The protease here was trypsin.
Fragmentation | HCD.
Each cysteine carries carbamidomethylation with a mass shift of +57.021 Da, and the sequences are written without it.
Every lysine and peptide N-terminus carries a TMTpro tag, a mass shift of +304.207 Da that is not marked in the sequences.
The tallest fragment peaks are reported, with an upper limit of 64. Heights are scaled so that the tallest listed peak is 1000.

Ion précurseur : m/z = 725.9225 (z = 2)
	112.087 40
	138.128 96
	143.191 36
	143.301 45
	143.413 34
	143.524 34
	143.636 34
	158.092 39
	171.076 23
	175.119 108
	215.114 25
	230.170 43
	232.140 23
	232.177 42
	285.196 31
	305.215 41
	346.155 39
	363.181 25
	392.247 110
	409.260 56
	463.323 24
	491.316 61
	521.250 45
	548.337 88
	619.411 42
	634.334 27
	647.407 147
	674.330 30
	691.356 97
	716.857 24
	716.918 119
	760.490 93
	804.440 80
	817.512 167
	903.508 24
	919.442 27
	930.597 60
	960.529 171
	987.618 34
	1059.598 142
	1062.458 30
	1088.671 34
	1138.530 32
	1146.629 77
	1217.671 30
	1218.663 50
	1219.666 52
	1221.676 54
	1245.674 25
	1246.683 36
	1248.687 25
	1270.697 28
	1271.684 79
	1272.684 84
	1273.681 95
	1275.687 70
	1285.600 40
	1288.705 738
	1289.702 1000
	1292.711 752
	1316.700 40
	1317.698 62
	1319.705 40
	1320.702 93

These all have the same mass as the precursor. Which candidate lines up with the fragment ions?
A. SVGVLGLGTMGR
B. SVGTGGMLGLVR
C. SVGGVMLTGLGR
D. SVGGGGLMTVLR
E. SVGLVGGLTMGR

A, i.e. SVGVLGLGTMGR. Looking at matched b and y ions, we get 19 for A, 7 for B, 8 for C, 7 for D and 15 for E.

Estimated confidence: 0.99
Labelled peaks: 112.09 is immonium R-NH3, 158.09 is y1-NH3, 175.12 is y1, 215.11 is y2-NH3, 232.14 is y2, 305.22 is tag ion, 346.16 is y3-NH3, 363.18 is y3, 392.25 is b1, 463.32 is a2, 491.32 is b2, 521.25 is y5, 548.34 is b3, 619.41 is a4, 634.33 is y6, 647.41 is b4, 674.33 is y7-NH3, 691.36 is y7, 716.92 is precursor-H2O++, 760.49 is b5, 804.44 is y8, 817.51 is b6, 903.51 is y9, 930.60 is b7, 960.53 is y10, 987.62 is b8, 1059.60 is y11, 1088.67 is b9